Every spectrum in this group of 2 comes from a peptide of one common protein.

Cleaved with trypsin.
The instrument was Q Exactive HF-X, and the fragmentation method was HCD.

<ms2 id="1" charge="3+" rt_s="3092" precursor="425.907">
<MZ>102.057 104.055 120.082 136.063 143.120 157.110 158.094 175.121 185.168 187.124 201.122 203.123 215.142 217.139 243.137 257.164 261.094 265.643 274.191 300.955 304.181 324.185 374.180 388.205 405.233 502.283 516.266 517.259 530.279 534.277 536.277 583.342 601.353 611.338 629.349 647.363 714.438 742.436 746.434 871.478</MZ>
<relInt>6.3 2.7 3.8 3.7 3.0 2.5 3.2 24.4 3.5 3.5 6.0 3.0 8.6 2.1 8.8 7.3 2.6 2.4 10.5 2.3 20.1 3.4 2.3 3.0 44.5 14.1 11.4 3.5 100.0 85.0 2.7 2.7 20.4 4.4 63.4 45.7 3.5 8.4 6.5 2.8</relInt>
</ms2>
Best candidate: RFPEVLEMVR [99%]
Peaks accounted for:
y1	175.121
y2	274.191
y3	405.233
y3^2	203.123
y4	534.277
y5	647.363
y5^2	324.185
y6	746.434
b2	304.181
b3^2	201.122
b4	530.279
b4^2	265.643
b5	629.349
b6	742.436
b7	871.478
y1-H2O	157.110
y1-NH3	158.094
y2-NH3	257.164
y3-NH3	388.205
y4-H2O	516.266
b5-H2O	611.338
a4	502.283
a5	601.353
a6	714.438
LE-CO internal	215.142
LE internal	243.137
EM internal	261.094
LEM internal	374.180
imm E	102.057
imm M	104.055
imm F	120.082

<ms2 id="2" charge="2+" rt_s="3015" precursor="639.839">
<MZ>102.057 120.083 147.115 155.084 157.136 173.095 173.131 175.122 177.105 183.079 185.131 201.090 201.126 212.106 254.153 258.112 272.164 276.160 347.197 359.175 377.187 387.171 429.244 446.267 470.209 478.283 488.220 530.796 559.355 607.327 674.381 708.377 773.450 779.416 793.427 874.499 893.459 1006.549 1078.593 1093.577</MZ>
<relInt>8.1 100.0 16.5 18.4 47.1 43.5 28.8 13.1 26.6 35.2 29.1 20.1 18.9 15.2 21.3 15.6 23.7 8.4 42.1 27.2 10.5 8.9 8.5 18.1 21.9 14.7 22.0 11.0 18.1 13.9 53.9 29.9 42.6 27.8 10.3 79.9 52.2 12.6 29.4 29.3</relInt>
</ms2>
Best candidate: EAGFTVDLVAEK [99%]
Peaks accounted for:
y1	147.115
y2	276.160
y3	347.197
y4	446.267
y5	559.355
y6	674.381
y7	773.450
y8	874.499
y10	1078.593
b2	201.090
b3	258.112
y4-NH3	429.244
y10-H2O^2	530.796
b2-H2O	183.079
b4-H2O	387.171
b5-H2O	488.220
a1	102.057
a2	173.095
TV-CO internal	173.131
TV internal	201.126
AGFT internal	377.187
imm F	120.083
Another precursor seems to contribute: ALSLNATEGFVR [z=2] - y1 175.122, b2 185.131, b3 272.164, y4 478.283, y5 607.327, y6 708.377, y7 779.416, y8 893.459, y9 1006.549, y10 1093.577

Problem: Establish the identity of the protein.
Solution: Type 1 glutamine amidotransferase domain-containing protein (RAK27_04415, A0AAW9JMS3, Carnobacterium maltaromaticum).

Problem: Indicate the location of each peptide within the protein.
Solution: EAGFTVDLVAEK (30-41), RFPEVLEMVR (84-93).

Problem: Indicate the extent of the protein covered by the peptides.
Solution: Together they cover 22 out of 173 residues (13%).